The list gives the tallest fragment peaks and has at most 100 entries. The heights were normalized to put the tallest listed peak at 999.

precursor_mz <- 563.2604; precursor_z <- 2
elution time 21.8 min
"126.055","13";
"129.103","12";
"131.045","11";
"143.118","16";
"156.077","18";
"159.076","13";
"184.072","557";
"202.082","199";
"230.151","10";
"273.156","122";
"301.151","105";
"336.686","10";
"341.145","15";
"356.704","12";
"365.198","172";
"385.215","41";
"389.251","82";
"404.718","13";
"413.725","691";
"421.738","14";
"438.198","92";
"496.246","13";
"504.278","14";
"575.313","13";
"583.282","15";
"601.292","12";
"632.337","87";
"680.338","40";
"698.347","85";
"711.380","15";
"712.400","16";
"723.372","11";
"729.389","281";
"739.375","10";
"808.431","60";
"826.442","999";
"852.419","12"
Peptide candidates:
#1 GSEENLDEAR(+6)	0.65
Precursor neutral mass: 1124.506 Da
Assigned peaks:
496.246	y4
852.419	y7
723.372	y6

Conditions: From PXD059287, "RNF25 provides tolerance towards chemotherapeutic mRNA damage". Biological source: Homo sapiens. Digestion: trypsin. Instrument: Q Exactive Plus, HCD.